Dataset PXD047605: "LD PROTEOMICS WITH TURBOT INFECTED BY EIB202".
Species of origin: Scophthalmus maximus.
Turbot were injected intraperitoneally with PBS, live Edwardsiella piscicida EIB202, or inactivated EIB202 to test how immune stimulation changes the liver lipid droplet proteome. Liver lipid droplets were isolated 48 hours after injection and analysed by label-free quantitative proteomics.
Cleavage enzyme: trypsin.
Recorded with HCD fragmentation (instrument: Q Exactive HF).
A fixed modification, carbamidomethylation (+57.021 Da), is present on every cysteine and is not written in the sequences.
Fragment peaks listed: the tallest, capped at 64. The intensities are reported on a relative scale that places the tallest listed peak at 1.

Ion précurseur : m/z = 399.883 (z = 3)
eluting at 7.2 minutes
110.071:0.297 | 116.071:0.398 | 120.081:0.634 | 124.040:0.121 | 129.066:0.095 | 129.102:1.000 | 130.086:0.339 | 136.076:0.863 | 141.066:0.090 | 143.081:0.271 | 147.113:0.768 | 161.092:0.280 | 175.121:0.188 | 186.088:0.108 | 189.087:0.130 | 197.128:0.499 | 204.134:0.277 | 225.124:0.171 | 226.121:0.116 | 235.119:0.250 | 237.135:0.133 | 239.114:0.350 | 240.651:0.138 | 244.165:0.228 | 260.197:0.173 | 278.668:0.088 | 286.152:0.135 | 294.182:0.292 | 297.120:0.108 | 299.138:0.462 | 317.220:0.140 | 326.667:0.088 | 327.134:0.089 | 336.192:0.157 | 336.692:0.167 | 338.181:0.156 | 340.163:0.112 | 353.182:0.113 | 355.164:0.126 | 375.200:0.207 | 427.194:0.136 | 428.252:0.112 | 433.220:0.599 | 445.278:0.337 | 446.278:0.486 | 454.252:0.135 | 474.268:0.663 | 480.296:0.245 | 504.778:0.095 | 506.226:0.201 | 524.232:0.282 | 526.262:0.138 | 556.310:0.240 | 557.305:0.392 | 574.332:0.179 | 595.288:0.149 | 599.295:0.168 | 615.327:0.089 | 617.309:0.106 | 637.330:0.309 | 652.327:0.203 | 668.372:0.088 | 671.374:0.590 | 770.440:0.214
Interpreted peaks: {"y1": 147.113, "y2": 204.134, "y3": 317.220, "y6": 671.374, "y6++": 336.192, "y7": 770.440, "y8++": 454.252, "y9++": 504.778, "b2": 189.087, "b4": 427.194, "b5": 526.262, "y1-H2O": 129.102, "y1-NH3": 130.086, "y4-H2O": 428.252, "y5-H2O": 556.310, "a2": 161.092, "int. THV": 338.181, "int. TTH": 340.163, "int. PQE": 355.164, "imm. H": 110.071, "y6++ 13C": 336.692}
Best hit: STTHVPQELGK at M+1 [90%]
Calculated mass: 1195.6197 Da
Share of listed intensity explained: 34%
Measured neutral mass: 1196.627 Da (M+1 peak)
Further peaks fit a co-eluting peptide: REFPSTPHVK, charge 3, m/z 399.88; its peaks: b2 286.152, b3 433.220, y4 480.296, b5 617.309, y6 668.372